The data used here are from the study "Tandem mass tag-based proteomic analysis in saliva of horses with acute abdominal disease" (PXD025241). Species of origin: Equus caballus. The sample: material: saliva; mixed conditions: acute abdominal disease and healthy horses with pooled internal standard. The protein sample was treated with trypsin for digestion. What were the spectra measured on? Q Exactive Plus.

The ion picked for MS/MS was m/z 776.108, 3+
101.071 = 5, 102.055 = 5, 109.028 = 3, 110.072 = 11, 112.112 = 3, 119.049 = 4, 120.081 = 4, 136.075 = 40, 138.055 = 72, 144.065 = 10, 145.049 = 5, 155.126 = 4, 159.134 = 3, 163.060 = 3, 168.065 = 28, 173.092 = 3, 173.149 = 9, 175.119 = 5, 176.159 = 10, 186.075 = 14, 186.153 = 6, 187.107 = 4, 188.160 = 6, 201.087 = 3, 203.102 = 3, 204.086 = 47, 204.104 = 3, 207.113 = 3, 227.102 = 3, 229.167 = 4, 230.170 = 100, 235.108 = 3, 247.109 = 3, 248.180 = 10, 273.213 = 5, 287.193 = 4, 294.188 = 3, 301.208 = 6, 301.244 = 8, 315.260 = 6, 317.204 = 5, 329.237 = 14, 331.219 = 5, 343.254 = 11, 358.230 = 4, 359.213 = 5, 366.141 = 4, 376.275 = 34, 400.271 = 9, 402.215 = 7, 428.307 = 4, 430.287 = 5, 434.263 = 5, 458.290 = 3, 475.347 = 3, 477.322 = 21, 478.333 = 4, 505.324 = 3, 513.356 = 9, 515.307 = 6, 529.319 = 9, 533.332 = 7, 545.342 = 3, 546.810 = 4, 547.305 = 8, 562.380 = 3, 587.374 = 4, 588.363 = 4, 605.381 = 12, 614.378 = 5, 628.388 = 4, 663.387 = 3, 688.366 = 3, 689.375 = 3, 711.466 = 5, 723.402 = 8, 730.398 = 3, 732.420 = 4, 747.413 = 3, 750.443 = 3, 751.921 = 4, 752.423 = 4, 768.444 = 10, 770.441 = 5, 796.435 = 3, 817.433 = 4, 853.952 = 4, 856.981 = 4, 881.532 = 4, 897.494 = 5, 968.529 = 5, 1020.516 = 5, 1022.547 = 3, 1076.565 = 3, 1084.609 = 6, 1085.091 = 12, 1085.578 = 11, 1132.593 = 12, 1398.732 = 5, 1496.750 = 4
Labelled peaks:
y1 +K(tmt)	376.275
y2 +V	475.347
y3 +S	562.380
y6 +GVY	881.532
y11 2+	856.981
b1 +(tmt)-V	329.237
b2 +V	428.307
b4 +AD	614.378
b9 2+	723.402
b10 2+ +G	751.921
y3-NH3	545.342
b5-H2O 2+	477.322
a1	301.244
p-NH3 3+	770.441
imm. E	102.055
imm. Y	136.075
tag ion	230.170
b10 2+ isotope	752.423
Match: (tmt)-VVADK(tmt)TEEDGVYSVK(tmt)
Confidence: near certain, 99%
Modifications: a TMT 6/10/11-plex tag on the N-terminus, a TMT 6/10/11-plex tag on K5 and a TMT 6/10/11-plex tag on K15
Molecular formula: C95[13C]12H175N20[15N]3O33
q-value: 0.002
Observed mass: 2325.302 Da
Order not shown by the fragments: A3-D4, K5-D9, V11-Y12